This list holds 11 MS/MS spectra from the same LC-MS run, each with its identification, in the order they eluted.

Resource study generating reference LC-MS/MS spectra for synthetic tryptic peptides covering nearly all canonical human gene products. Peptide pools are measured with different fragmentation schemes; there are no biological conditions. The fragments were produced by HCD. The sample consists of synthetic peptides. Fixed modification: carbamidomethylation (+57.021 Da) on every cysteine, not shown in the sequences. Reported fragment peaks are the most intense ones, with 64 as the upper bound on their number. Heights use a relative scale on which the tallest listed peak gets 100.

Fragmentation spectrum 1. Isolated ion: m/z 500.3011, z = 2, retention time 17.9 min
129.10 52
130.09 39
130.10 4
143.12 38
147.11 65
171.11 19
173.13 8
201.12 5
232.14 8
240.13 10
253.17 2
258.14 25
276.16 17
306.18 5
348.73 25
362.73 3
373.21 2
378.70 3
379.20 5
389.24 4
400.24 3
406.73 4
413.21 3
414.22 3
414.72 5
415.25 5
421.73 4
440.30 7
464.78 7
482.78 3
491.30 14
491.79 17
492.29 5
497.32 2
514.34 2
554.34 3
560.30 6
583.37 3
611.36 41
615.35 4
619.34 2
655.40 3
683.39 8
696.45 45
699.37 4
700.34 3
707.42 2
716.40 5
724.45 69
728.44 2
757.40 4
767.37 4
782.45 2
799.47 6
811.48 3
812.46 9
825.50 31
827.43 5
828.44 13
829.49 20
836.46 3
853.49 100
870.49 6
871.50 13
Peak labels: 129.10 -> y1-H2O, 130.09 -> y1-NH3, 130.10 -> y1-H2O isotope, 143.12 -> a2, 147.11 -> y1, 171.11 -> b2, 258.14 -> y2-H2O, 276.16 -> y2, 306.18 -> b6++, 362.73 -> b7++, 389.24 -> y3, 406.73 -> y7-NH3++, 415.25 -> y7++, 440.30 -> b4, 464.78 -> y8++, 491.30 -> precursor-H2O++, 497.32 -> b5, 560.30 -> y5, 583.37 -> a6, 611.36 -> b6, 696.45 -> a7, 707.42 -> b7-NH3, 716.40 -> y6, 724.45 -> b7, 811.48 -> y7-H2O, 812.46 -> y7-NH3, 825.50 -> a8, 829.49 -> y7, 836.46 -> b8-NH3, 853.49 -> b8
Top candidate: AVLRGNLEK
ID confidence: near certain, 99%
Also possible: nothing close
Observed mass: 998.588 Da | Stretches of unproven order: none

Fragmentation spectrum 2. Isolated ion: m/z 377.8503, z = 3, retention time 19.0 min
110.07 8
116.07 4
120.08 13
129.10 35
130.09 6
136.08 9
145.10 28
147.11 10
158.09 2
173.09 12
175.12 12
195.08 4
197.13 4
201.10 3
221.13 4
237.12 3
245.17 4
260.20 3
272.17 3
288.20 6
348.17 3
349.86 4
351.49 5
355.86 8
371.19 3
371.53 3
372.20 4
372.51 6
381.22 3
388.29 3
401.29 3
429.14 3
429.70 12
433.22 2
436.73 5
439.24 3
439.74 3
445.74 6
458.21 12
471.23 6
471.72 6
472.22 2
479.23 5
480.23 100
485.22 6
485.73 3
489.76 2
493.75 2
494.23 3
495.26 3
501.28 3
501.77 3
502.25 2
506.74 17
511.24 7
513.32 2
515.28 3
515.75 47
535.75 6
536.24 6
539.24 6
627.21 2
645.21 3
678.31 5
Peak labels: 120.08 -> F immonium, 136.08 -> Y immonium, 145.10 -> a2, 158.09 -> y1-NH3, 173.09 -> b2, 175.12 -> y1, 348.17 -> y5++, 429.70 -> y6++, 480.23 -> y7++, 506.74 -> y8-H2O++, 515.75 -> y8++, 539.24 -> y4, 678.31 -> y5-NH3
Top candidate: TATYRGCFR
ID confidence: near certain, 99%
Also possible: nothing close
Observed mass: 1130.529 Da | Stretches of unproven order: G6-F8

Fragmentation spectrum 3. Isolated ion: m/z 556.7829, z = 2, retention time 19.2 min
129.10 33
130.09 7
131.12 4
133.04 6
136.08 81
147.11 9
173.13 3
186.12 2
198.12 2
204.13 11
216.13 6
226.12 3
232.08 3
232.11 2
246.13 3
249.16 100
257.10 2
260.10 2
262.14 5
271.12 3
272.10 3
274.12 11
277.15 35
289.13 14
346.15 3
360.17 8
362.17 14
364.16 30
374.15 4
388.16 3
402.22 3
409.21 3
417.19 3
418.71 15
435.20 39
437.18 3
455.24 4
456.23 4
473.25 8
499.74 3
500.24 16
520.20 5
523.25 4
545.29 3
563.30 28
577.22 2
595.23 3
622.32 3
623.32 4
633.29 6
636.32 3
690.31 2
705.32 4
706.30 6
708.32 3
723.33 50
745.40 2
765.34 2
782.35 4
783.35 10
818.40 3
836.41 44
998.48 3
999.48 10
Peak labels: 129.10 -> y1-H2O, 130.09 -> y1-NH3, 133.04 -> C(cam) immonium, 136.08 -> Y immonium, 147.11 -> y1, 186.12 -> y2-H2O, 204.13 -> y2, 232.08 -> internal AC, 246.13 -> internal LC-CO, 249.16 -> a2, 274.12 -> internal LC, 277.15 -> b2, 289.13 -> internal CK, 346.15 -> y3-H2O, 360.17 -> internal CKA, 362.17 -> y6++, 364.16 -> y3, 402.22 -> internal LCK, 417.19 -> y4-H2O, 418.71 -> y7++, 435.20 -> y4, 437.18 -> internal YLC, 473.25 -> internal LCKA, 500.24 -> y8++, 520.20 -> internal CKAC, 563.30 -> y5, 706.30 -> y6-NH3, 723.33 -> y6, 836.41 -> y7, 999.48 -> y8
Top candidate: LYLCKACGK
ID confidence: near certain, 99%
Also possible: nothing close
Observed mass: 1111.551 Da | Stretches of unproven order: none

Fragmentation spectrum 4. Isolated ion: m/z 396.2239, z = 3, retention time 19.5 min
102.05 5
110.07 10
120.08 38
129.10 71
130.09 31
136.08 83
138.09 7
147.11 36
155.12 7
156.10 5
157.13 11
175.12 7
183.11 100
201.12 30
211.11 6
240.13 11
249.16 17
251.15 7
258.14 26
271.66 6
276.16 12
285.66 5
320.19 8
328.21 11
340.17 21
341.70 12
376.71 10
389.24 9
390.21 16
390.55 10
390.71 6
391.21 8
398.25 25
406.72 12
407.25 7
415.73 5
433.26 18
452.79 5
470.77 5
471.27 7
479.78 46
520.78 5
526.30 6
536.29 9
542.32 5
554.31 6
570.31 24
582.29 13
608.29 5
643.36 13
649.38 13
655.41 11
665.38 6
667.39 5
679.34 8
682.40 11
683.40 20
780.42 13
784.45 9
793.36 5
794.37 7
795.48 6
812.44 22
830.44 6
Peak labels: 102.05 -> a1, 110.07 -> H immonium, 129.10 -> y1-H2O, 130.09 -> y1-NH3, 136.08 -> Y immonium, 147.11 -> y1, 201.12 -> a2, 211.11 -> b2-H2O, 251.15 -> internal HL, 258.14 -> y2-H2O, 276.16 -> y2, 320.19 -> y7+++, 341.70 -> y5++, 389.24 -> y3, 390.71 -> b6-H2O++, 398.25 -> y6++, 407.25 -> internal IRH, 433.26 -> internal YIR, 470.77 -> y7-H2O++, 471.27 -> y7-NH3++, 479.78 -> y7++, 520.78 -> b8++, 526.30 -> y4, 536.29 -> internal RHLE, 570.31 -> internal YIRH, 643.36 -> b5-H2O, 665.38 -> y5-NH3, 682.40 -> y5, 780.42 -> b6-H2O, 795.48 -> y6
Top candidate: EVYIRHLEK
ID confidence: near certain, 99%
Also possible: nothing close
Observed mass: 1185.650 Da | Stretches of unproven order: E1-V2

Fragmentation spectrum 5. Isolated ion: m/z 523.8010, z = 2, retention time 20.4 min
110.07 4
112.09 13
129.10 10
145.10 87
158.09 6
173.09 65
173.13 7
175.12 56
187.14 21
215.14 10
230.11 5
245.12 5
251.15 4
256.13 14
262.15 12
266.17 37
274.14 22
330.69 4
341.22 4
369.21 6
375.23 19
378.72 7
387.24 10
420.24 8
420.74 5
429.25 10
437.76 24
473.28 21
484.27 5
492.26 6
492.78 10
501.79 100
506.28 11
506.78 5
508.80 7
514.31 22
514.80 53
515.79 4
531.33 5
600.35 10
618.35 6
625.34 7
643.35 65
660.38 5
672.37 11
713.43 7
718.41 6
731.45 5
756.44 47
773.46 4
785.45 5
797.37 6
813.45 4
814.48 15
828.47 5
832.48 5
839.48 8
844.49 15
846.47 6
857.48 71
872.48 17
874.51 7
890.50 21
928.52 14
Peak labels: 112.09 -> R-NH3 immonium, 145.10 -> a2, 158.09 -> y1-NH3, 173.09 -> b2, 175.12 -> y1, 187.14 -> internal TL-CO, 215.14 -> internal TL, 245.12 -> y2-NH3, 256.13 -> b3-H2O, 262.15 -> y2, 266.17 -> y4++, 274.14 -> b3, 330.69 -> y5++, 369.21 -> b4-H2O, 375.23 -> y3, 378.72 -> y6-NH3++, 387.24 -> y6++, 429.25 -> y7-NH3++, 437.76 -> y7++, 473.28 -> y8++, 514.31 -> y4-NH3, 514.80 -> precursor-H2O++, 531.33 -> y4, 643.35 -> y5-NH3, 660.38 -> y5, 672.37 -> b6, 756.44 -> y6-NH3, 773.46 -> y6, 785.45 -> b7, 844.49 -> a8, 857.48 -> y7-NH3, 872.48 -> b8, 874.51 -> y7, 928.52 -> y8-NH3
Top candidate: TATLERLSR
ID confidence: near certain, 99%
Also possible: nothing close
Observed mass: 1045.587 Da | Stretches of unproven order: none

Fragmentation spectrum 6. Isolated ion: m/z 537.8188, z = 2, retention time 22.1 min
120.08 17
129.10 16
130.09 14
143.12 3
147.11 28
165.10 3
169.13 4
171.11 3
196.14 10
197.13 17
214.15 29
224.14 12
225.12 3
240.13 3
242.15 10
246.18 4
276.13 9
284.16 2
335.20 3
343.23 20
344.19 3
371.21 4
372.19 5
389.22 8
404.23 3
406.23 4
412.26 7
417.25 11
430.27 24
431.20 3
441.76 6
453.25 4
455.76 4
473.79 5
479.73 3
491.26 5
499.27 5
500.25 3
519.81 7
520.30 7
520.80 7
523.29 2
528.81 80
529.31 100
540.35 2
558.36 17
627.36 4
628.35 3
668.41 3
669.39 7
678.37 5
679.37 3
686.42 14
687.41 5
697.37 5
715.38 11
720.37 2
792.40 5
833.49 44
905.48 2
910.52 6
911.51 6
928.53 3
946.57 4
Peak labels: 120.08 -> F immonium, 129.10 -> y1-H2O, 130.09 -> y1-NH3, 147.11 -> y1, 169.13 -> internal PV-CO, 197.13 -> internal PV, 214.15 -> a2, 224.14 -> b2-H2O, 225.12 -> b2-NH3, 242.15 -> b2, 246.18 -> y2, 276.13 -> internal FQ, 284.16 -> internal SPV, 335.20 -> y6-NH3++, 343.23 -> y3, 344.19 -> internal QKS, 371.21 -> b3-H2O, 372.19 -> b3-NH3, 389.22 -> b3, 404.23 -> internal FQK, 406.23 -> b7-H2O++, 412.26 -> y4-H2O, 417.25 -> y7++, 430.27 -> y4, 455.76 -> b8-H2O++, 473.79 -> y8++, 491.26 -> internal FQKS, 499.27 -> b4-H2O, 500.25 -> b4-NH3, 528.81 -> precursor-H2O++, 529.31 -> precursor-NH3++, 540.35 -> y5-H2O, 558.36 -> y5, 627.36 -> b5-H2O, 668.41 -> y6-H2O, 669.39 -> y6-NH3, 686.42 -> y6, 715.38 -> b6-NH3, 833.49 -> y7, 910.52 -> b8-H2O, 911.51 -> b8-NH3, 928.53 -> b8, 946.57 -> y8
Top candidate: QLFQKSPVK
ID confidence: near certain, 99%
Also possible: nothing close
Observed mass: 1073.623 Da | Stretches of unproven order: none

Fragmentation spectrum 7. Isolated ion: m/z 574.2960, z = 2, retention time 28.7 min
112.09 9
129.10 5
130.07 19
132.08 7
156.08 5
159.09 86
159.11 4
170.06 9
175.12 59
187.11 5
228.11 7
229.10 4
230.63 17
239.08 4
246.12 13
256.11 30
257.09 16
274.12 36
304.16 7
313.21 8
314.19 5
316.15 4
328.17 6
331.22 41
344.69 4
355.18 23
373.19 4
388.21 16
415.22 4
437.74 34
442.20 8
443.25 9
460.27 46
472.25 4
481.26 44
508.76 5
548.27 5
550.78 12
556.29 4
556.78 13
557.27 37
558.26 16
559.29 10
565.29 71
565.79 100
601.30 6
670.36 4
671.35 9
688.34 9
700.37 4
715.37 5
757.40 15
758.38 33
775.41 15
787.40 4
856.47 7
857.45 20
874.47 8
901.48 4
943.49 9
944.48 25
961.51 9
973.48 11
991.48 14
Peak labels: 112.09 -> R-NH3 immonium, 159.09 -> W immonium, 159.11 -> internal SV-CO, 175.12 -> y1, 187.11 -> internal SV, 246.12 -> a2, 256.11 -> b2-H2O, 274.12 -> b2, 313.21 -> y2-H2O, 314.19 -> y2-NH3, 316.15 -> internal SID, 331.22 -> y2, 344.69 -> y5++, 355.18 -> b3-H2O, 373.19 -> b3, 388.21 -> y6++, 415.22 -> internal VSID, 437.74 -> y7++, 460.27 -> y3, 472.25 -> y8-H2O++, 481.26 -> y8++, 558.26 -> y4-NH3, 565.29 -> precursor-H2O++, 565.79 -> precursor-NH3++, 670.36 -> y5-H2O, 671.35 -> y5-NH3, 757.40 -> y6-H2O, 758.38 -> y6-NH3, 775.41 -> y6, 856.47 -> y7-H2O, 857.45 -> y7-NH3, 874.47 -> y7, 943.49 -> y8-H2O, 944.48 -> y8-NH3, 961.51 -> y8, 973.48 -> b8
Top candidate: WSVSIDERR
ID confidence: near certain, 99%
Also possible: nothing close
Observed mass: 1146.577 Da | Stretches of unproven order: I5-D6

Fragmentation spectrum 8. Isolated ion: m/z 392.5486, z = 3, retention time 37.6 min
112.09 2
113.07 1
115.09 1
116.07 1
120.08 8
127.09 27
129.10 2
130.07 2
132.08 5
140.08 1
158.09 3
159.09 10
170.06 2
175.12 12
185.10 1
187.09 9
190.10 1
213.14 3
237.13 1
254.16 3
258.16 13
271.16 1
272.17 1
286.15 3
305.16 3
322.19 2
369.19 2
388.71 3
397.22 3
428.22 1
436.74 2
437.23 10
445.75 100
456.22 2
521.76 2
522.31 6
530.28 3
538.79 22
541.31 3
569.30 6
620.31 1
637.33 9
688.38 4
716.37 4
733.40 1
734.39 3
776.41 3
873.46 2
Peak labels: 112.09 -> R-NH3 immonium, 120.08 -> F immonium, 158.09 -> y1-NH3, 159.09 -> W immonium, 175.12 -> y1, 254.16 -> internal PR, 258.16 -> a2, 286.15 -> b2, 305.16 -> y2-NH3, 322.19 -> y2, 369.19 -> internal PRD, 388.71 -> y6-NH3++, 397.22 -> y6++, 436.74 -> y7-H2O++, 437.23 -> y7-NH3++, 445.75 -> y7++, 456.22 -> internal PRDS, 522.31 -> y4, 530.28 -> y8-NH3++, 538.79 -> y8++, 569.30 -> internal PRDSL, 620.31 -> y5-NH3, 637.33 -> y5, 716.37 -> internal PRDSLF, 776.41 -> y6-NH3, 873.46 -> y7-NH3
Top candidate: VWPRDSLFR
ID confidence: near certain, 99%
Also possible: nothing close
Observed mass: 1174.624 Da | Stretches of unproven order: S6-L7

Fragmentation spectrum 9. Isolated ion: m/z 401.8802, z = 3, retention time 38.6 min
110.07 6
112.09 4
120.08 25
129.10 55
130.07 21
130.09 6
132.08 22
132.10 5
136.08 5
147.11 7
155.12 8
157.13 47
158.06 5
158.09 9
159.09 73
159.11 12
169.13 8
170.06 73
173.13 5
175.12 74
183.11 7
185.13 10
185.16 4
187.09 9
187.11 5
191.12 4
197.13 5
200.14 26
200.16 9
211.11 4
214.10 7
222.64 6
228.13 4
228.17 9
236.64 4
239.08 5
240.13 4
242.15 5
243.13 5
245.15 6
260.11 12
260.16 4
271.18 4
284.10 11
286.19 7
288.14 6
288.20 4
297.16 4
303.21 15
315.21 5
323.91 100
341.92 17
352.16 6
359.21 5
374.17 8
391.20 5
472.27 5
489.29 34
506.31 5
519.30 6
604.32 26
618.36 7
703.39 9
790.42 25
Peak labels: 112.09 -> R-NH3 immonium, 158.09 -> y1-NH3, 159.09 -> W immonium, 175.12 -> y1, 236.64 -> y3-NH3++, 245.15 -> y3++, 284.10 -> b2-NH3, 286.19 -> y2-NH3, 303.21 -> y2, 472.27 -> y3-NH3, 489.29 -> y3, 604.32 -> y4, 703.39 -> y5, 790.42 -> y6
Top candidate: WNLSVDWKR
ID confidence: near certain, 99%
Also possible: nothing close
Observed mass: 1202.619 Da | Stretches of unproven order: W1-L3

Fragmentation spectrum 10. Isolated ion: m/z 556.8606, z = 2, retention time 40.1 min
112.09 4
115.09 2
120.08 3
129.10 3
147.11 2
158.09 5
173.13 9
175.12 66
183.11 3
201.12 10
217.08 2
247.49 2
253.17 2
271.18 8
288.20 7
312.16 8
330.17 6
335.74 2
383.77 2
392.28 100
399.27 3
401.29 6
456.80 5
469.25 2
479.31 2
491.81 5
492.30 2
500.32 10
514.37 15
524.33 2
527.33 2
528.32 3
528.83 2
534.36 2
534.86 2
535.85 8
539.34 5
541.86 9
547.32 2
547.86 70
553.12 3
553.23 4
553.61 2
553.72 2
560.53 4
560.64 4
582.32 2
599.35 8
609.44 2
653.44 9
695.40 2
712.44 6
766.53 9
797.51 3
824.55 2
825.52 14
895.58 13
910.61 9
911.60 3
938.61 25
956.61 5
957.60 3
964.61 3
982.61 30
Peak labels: 112.09 -> R-NH3 immonium, 158.09 -> y1-NH3, 173.13 -> a2, 175.12 -> y1, 183.11 -> b2-H2O, 201.12 -> b2, 217.08 -> internal SE, 271.18 -> y2-NH3, 288.20 -> y2, 312.16 -> b3-H2O, 330.17 -> b3, 335.74 -> y5++, 383.77 -> y6-NH3++, 392.28 -> y6++, 401.29 -> y3, 456.80 -> y7++, 491.81 -> y8-NH3++, 500.32 -> y8++, 514.37 -> y4, 547.86 -> precursor-H2O++, 582.32 -> b5-NH3, 599.35 -> b5, 653.44 -> y5-NH3, 695.40 -> b6-NH3, 712.44 -> b6, 766.53 -> y6-NH3, 825.52 -> b7, 895.58 -> y7-NH3, 910.61 -> a8, 938.61 -> b8, 982.61 -> y8-NH3
Top candidate: ISELRLILR
ID confidence: near certain, 99%
Also possible: nothing close
Observed mass: 1111.707 Da | Stretches of unproven order: none

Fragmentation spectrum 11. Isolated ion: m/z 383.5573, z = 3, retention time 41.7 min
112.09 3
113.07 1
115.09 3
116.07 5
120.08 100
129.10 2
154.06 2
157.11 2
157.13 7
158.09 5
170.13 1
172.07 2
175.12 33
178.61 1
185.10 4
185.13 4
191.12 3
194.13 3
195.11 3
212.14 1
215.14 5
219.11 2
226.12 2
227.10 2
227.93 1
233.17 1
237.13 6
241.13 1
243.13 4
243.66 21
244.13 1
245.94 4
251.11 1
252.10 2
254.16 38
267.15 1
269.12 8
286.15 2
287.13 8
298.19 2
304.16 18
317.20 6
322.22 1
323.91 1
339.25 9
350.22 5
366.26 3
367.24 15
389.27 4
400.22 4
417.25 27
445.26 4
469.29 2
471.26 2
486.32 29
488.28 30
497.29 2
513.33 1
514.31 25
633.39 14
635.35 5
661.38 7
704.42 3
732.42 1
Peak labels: 112.09 -> R-NH3 immonium, 120.08 -> F immonium, 157.11 -> y1-H2O, 157.13 -> internal AL-CO, 158.09 -> y1-NH3, 175.12 -> y1, 185.13 -> internal AL, 191.12 -> internal FA-CO, 215.14 -> internal LE-CO, 219.11 -> internal FA, 237.13 -> b2-NH3, 243.13 -> internal LE, 254.16 -> b2, 286.15 -> y2-H2O, 287.13 -> y2-NH3, 304.16 -> y2, 339.25 -> a3, 350.22 -> b3-NH3, 367.24 -> b3, 400.22 -> y3-NH3, 417.25 -> y3, 471.26 -> y4-NH3, 486.32 -> a4, 488.28 -> y4, 497.29 -> b4-NH3, 514.31 -> b4, 633.39 -> a5, 635.35 -> y5, 661.38 -> b5, 704.42 -> a6, 732.42 -> b6
Top candidate: PRLFFALER
ID confidence: near certain, 99%
Also possible: nothing close
Observed mass: 1147.650 Da | Stretches of unproven order: P1-R2